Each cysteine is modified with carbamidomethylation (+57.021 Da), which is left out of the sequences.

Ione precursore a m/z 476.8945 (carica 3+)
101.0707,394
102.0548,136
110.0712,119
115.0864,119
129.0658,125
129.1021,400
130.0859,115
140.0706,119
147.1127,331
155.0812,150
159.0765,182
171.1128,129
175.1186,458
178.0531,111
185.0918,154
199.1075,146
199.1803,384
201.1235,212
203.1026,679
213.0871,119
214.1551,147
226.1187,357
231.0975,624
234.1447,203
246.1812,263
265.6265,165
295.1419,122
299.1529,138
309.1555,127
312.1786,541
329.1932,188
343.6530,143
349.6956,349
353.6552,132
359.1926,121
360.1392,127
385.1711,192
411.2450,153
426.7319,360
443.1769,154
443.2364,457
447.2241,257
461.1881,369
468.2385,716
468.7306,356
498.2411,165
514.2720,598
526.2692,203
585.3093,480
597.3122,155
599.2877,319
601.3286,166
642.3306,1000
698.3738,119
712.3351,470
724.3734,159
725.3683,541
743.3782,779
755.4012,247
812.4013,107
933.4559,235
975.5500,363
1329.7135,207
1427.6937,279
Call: TEETPQTGAANGPR (confidence 99%)
Molecular formula: C57H93N19O24
Monoisotopic mass: 1427.6641 Da
Measured neutral mass: 1427.662 Da
Ions assigned:
175.1186: y1
329.1932: y3
443.2364: y4
514.2720: y5
585.3093: y6
642.3306: y7
743.3782: y8
231.0975: b2
360.1392: b3
461.1881: b4
725.3683: y8-H2O
526.2692: y11-H2O^2+
213.0871: b2-H2O
443.1769: b4-H2O
203.1026: a2
101.0707: immonium Q
102.0548: immonium E

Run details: Species of origin: Nicotiana benthamiana. Conditions of this sample: material: leaf nuclear fractions and isolated Cajal bodies; extract: fluorescence-activated sorted nuclei and particles, crosslink reversed; method: label-free, Orbitrap Exploris 480, top20 HCD; pooled peak list. Enzyme: trypsin. Fragments with a clear isotope pattern were recalculated as singly charged ions.